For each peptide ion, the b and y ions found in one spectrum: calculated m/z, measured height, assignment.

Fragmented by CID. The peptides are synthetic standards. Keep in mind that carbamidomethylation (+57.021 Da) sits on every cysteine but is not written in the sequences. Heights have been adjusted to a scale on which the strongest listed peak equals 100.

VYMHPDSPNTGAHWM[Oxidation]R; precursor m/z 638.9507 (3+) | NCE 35
263.139: I = 4 [b2]
266.123: I = 1 [b4^2+]
322.154: I = 1 [y2]
323.150: I = 4 [y4^2+]
372.163: I = 1 [b6^2+]
387.179: I = 1 [y6^2+]
394.180: I = 1 [b3]
437.703: I = 3 [y7^2+]
464.205: I = 1 [b8^2+]
494.725: I = 1 [y8^2+]
508.234: I = 31 [y3]
521.227: I = 1 [b9^2+]
531.238: I = 23 [b4]
543.251: I = 5 [y9^2+]
571.750: I = 1 [b10^2+]
586.767: I = 18 [y10^2+]
600.261: I = 3 [b11^2+]
628.291: I = 2 [b5]
644.280: I = 2 [y11^2+]
645.293: I = 5 [y4]
692.807: I = 100 [y12^2+]
704.309: I = 6 [b13^2+]
716.330: I = 2 [y5]
743.318: I = 6 [b6]
761.336: I = 16 [y13^2+]
773.351: I = 6 [y6]
797.349: I = 2 [b14^2+]
826.856: I = 12 [y14^2+]
830.350: I = 3 [b7]
870.867: I = 3 [b15^2+]
874.399: I = 3 [y7]
908.388: I = 1 [y15^2+]
927.403: I = 1 [b8]
988.442: I = 1 [y8]
1041.446: I = 2 [b9]
1085.495: I = 2 [y9]
1142.494: I = 1 [b10]
1172.527: I = 1 [y10]
1199.515: I = 1 [b11]
1270.552: I = 3 [b12]
1287.553: I = 1 [y11]
1384.606: I = 1 [y12]

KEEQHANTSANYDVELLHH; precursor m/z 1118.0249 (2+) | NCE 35
387.187: I = 1 [b3]
406.220: I = 2 [y3]
513.236: I = 1 [b9^2+]
515.246: I = 1 [b4]
519.304: I = 4 [y4]
570.278: I = 1 [y9^2+]
648.346: I = 5 [y5]
649.312: I = 1 [y11^2+]
652.305: I = 7 [b5]
687.308: I = 1 [b12^2+]
723.342: I = 8 [b6]
744.821: I = 1 [b13^2+]
747.415: I = 18 [y6]
792.376: I = 1 [y14^2+]
794.355: I = 1 [b14^2+]
837.385: I = 6 [b7]
858.877: I = 5 [b15^2+]
860.906: I = 2 [y15^2+]
862.442: I = 7 [y7]
915.419: I = 13 [b16^2+]
924.935: I = 2 [y16^2+]
938.433: I = 7 [b8]
971.961: I = 22 [b17^2+]
989.456: I = 8 [y17^2+]
1025.465: I = 9 [b9]
1025.505: I = 9 [y8]
1040.490: I = 100 [b18^2+]
1053.977: I = 11 [y18^2+]
1096.502: I = 9 [b10]
1139.548: I = 6 [y9]
1210.545: I = 13 [b11]
1210.585: I = 13 [y10]
1297.617: I = 11 [y11]
1373.608: I = 7 [b12]
1398.665: I = 9 [y12]
1488.635: I = 26 [b13]
1512.708: I = 14 [y13]
1583.745: I = 11 [y14]
1587.703: I = 9 [b14]
1716.746: I = 8 [b15]
1720.804: I = 6 [y15]
1829.830: I = 9 [b16]
1848.862: I = 1 [y16]
1942.914: I = 24 [b17]
1977.905: I = 1 [y17]

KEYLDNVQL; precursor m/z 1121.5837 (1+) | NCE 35
359.229: I = 1 [y3]
421.208: I = 3 [b3]
473.272: I = 1 [y4]
534.292: I = 9 [b4]
588.299: I = 10 [y5]
649.319: I = 41 [b5]
701.383: I = 4 [y6]
763.362: I = 11 [b6]
862.430: I = 100 [b7]
864.446: I = 8 [y7]
990.489: I = 65 [b8]
993.489: I = 3 [y8]

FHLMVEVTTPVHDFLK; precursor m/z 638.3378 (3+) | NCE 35
199.613: I = 1 [b3^2+]
260.197: I = 1 [y2]
285.135: I = 29 [b2]
314.667: I = 1 [b5^2+]
330.179: I = 1 [y5^2+]
379.189: I = 1 [b6^2+]
379.713: I = 1 [y6^2+]
398.219: I = 11 [b3]
407.265: I = 5 [y3]
428.240: I = 26 [y7^2+]
428.723: I = 26 [b7^2+]
478.764: I = 14 [y8^2+]
479.247: I = 14 [b8^2+]
522.292: I = 4 [y4]
529.259: I = 9 [b4]
529.287: I = 9 [y9^2+]
529.771: I = 9 [b9^2+]
578.822: I = 4 [y10^2+]
628.328: I = 8 [b5]
643.343: I = 2 [y11^2+]
659.351: I = 6 [y5]
692.877: I = 7 [y12^2+]
696.361: I = 1 [b12^2+]
753.874: I = 5 [b13^2+]
757.370: I = 12 [b6]
758.397: I = 26 [y13^2+]
758.420: I = 26 [y6]
814.939: I = 100 [y14^2+]
827.408: I = 4 [b14^2+]
855.472: I = 52 [y7]
856.439: I = 23 [b7]
883.469: I = 4 [y15^2+]
883.950: I = 12 [b15^2+]
956.520: I = 8 [y8]
957.486: I = 7 [b8]
1057.568: I = 9 [y9]
1058.534: I = 7 [b9]
1156.636: I = 2 [y10]
1254.655: I = 1 [b11]
1285.679: I = 1 [y11]
1384.747: I = 1 [y12]

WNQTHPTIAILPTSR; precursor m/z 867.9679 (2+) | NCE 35
262.151: I = 1 [y2]
301.130: I = 1 [b2]
363.199: I = 1 [y3]
379.232: I = 1 [y7^2+]
429.188: I = 1 [b3]
433.201: I = 1 [b7^2+]
460.251: I = 14 [y4]
486.298: I = 1 [y9^2+]
525.262: I = 1 [b9^2+]
530.236: I = 2 [b4]
534.824: I = 1 [y10^2+]
573.336: I = 12 [y5]
603.354: I = 2 [y11^2+]
638.346: I = 1 [b11^2+]
653.878: I = 1 [y12^2+]
667.295: I = 22 [b5]
686.420: I = 4 [y6]
717.907: I = 2 [y13^2+]
737.396: I = 1 [b13^2+]
757.457: I = 15 [y7]
764.347: I = 1 [b6]
774.928: I = 5 [y14^2+]
780.912: I = 6 [b14^2+]
870.541: I = 1 [y8]
971.588: I = 4 [y9]
978.479: I = 5 [b8]
1049.516: I = 3 [b9]
1068.641: I = 100 [y10]
1162.600: I = 9 [b10]
1205.700: I = 16 [y11]
1275.684: I = 15 [b11]
1306.748: I = 7 [y12]
1372.737: I = 1 [b12]
1434.806: I = 1 [y13]
1473.785: I = 1 [b13]
1548.849: I = 1 [y14]
1560.817: I = 1 [b14]

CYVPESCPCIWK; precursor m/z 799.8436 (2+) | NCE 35
324.101: I = 11 [b2]
333.192: I = 2 [y2]
423.170: I = 38 [b3]
432.199: I = 1 [y6^2+]
446.276: I = 1 [y3]
520.222: I = 1 [b4]
540.236: I = 1 [y8^2+]
588.762: I = 7 [y9^2+]
606.307: I = 1 [y4]
638.297: I = 8 [y10^2+]
649.265: I = 1 [b5]
703.360: I = 4 [y5]
736.297: I = 3 [b6]
863.390: I = 3 [y6]
896.328: I = 2 [b7]
950.422: I = 3 [y7]
993.380: I = 1 [b8]
1079.465: I = 1 [y8]
1153.411: I = 1 [b9]
1176.518: I = 100 [y9]
1266.495: I = 4 [b10]
1275.586: I = 5 [y10]
1438.649: I = 1 [y11]
1452.574: I = 2 [b11]

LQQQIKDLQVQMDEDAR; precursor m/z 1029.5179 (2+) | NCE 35
361.183: I = 5 [y3]
370.208: I = 6 [b3]
482.214: I = 4 [y8^2+]
484.282: I = 2 [b8^2+]
490.226: I = 30 [y4]
498.267: I = 10 [b4]
548.311: I = 1 [b9^2+]
605.253: I = 13 [y5]
611.351: I = 21 [b5]
660.298: I = 1 [y11^2+]
724.346: I = 4 [y12^2+]
727.395: I = 1 [b12^2+]
736.293: I = 29 [y6]
739.446: I = 4 [b6]
784.909: I = 1 [b13^2+]
849.430: I = 3 [b14^2+]
854.473: I = 34 [b7]
864.352: I = 47 [y7]
906.943: I = 1 [b15^2+]
942.462: I = 3 [b16^2+]
963.420: I = 57 [y8]
967.557: I = 36 [b8]
972.976: I = 3 [y16^2+]
1091.479: I = 44 [y9]
1095.616: I = 21 [b9]
1194.684: I = 27 [b10]
1204.563: I = 67 [y10]
1319.590: I = 100 [y11]
1322.743: I = 13 [b11]
1447.685: I = 91 [y12]
1453.783: I = 8 [b12]
1560.769: I = 27 [y13]
1568.810: I = 28 [b13]
1688.827: I = 7 [y14]
1697.853: I = 5 [b14]
1812.880: I = 59 [b15]
1816.886: I = 2 [y15]
1883.917: I = 6 [b16]

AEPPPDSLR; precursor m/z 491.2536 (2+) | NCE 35
175.119: I = 1 [y1]
201.087: I = 2 [b2]
288.203: I = 1 [y2]
294.161: I = 1 [y5^2+]
298.140: I = 1 [b3]
342.687: I = 1 [y6^2+]
375.235: I = 1 [y3]
391.214: I = 100 [y7^2+]
395.193: I = 1 [b4]
587.315: I = 1 [y5]
607.272: I = 1 [b6]
684.367: I = 1 [y6]
694.304: I = 1 [b7]
781.420: I = 7 [y7]
807.388: I = 1 [b8]

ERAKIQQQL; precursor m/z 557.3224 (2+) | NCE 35
243.145: I = 22 [b4^2+]
260.160: I = 14 [y2]
286.151: I = 16 [b2]
299.687: I = 1 [b5^2+]
357.188: I = 8 [b3]
363.716: I = 6 [b6^2+]
388.219: I = 12 [y3]
427.746: I = 19 [b7^2+]
485.283: I = 37 [b4]
491.775: I = 54 [b8^2+]
492.801: I = 100 [y8^2+]
516.278: I = 12 [y4]
598.367: I = 46 [b5]
629.362: I = 7 [y5]
726.426: I = 59 [b6]
757.457: I = 5 [y6]
828.494: I = 18 [y7]
854.484: I = 47 [b7]
982.543: I = 1 [b8]
984.595: I = 1 [y8]

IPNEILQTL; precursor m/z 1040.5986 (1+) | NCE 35
325.187: I = 3 [b3]
361.208: I = 1 [y3]
454.230: I = 53 [b4]
474.292: I = 1 [y4]
567.314: I = 78 [b5]
587.376: I = 2 [y5]
680.398: I = 62 [b6]
716.419: I = 2 [y6]
808.456: I = 100 [b7]
830.462: I = 3 [y7]
909.504: I = 46 [b8]
927.515: I = 30 [y8]

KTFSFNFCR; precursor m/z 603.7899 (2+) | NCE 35
175.119: I = 4 [y1]
230.150: I = 8 [b2]
232.629: I = 1 [b4^2+]
298.634: I = 5 [y4^2+]
306.163: I = 2 [b5^2+]
335.150: I = 8 [y2]
363.184: I = 3 [b6^2+]
372.168: I = 2 [y5^2+]
377.218: I = 8 [b3]
436.719: I = 3 [b7^2+]
464.250: I = 4 [b4]
482.218: I = 16 [y3]
489.219: I = 10 [y7^2+]
539.742: I = 25 [y8^2+]
596.261: I = 37 [y4]
611.319: I = 4 [b5]
725.362: I = 9 [b6]
743.329: I = 26 [y5]
830.361: I = 53 [y6]
872.430: I = 6 [b7]
977.430: I = 86 [y7]
1032.461: I = 8 [b8]
1078.477: I = 100 [y8]

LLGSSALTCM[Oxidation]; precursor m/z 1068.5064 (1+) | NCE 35
326.084: I = 18 [y2]
371.229: I = 6 [b4]
427.132: I = 54 [y3]
458.261: I = 3 [b5]
529.298: I = 25 [b6]
540.216: I = 51 [y4]
611.253: I = 32 [y5]
642.382: I = 51 [b7]
698.285: I = 33 [y6]
743.430: I = 41 [b8]
785.317: I = 13 [y7]
842.338: I = 100 [y8]
903.460: I = 42 [b9]
955.422: I = 7 [y9]